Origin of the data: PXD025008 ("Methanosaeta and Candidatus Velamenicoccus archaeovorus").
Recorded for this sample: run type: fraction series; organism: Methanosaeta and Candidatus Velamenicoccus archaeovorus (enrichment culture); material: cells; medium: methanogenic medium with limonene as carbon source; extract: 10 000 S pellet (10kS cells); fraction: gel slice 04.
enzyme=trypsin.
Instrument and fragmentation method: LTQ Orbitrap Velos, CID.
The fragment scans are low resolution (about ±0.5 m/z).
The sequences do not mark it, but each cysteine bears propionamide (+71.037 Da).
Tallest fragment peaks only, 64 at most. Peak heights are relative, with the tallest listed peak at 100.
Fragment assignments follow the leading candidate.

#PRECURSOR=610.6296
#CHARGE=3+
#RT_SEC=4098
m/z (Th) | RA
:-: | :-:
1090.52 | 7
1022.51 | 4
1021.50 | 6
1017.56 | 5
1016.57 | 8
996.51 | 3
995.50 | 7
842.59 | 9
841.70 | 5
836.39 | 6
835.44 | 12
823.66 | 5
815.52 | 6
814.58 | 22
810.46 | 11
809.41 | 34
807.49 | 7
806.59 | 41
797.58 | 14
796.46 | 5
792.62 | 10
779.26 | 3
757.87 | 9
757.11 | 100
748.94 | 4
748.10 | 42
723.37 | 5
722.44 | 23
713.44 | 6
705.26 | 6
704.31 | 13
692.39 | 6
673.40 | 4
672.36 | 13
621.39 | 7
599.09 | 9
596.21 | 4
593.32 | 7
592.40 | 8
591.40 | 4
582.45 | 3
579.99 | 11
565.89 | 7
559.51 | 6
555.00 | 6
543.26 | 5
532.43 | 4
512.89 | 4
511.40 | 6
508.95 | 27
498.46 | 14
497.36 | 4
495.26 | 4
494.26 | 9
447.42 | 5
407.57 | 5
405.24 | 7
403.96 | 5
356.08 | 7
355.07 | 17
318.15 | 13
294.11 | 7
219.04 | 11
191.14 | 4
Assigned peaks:
294.11 y2+ +FK
494.26 y4+ +AE
722.44 y6+ +ID
809.41 y7+ +S
995.50 y8+ +W
498.46 y8++
579.99 y9++ +Y
757.11 y12++ +PQE
806.59 y13++ +V
219.04 b2+ +AF
318.15 b3+ +V
543.26 b5+ +PQ
672.36 b6+ +E
835.44 b7+ +Y
1021.50 b8+ +W
511.40 b8++
842.59 b14++
748.10 y12-H2O++
797.58 y13-H2O++
1090.52 b9-H2O+
191.14 a2+
704.31 b12++ or y6-H2O+
495.26 y4+ 13C
673.40 b6+ 13C
723.37 y6+ 13C
810.46 y7+ 13C
836.39 b7+ 13C
996.51 y8+ 13C
1022.51 b8+ 13C
Possible identities:
- AFVPQEYWSIDAEFK - near certain
Modifications: none
Formula: C88H120N18O25
Share of listed intensity explained: 63%
Bond coverage: 10 of 14
Precursor neutral mass: 1828.867 Da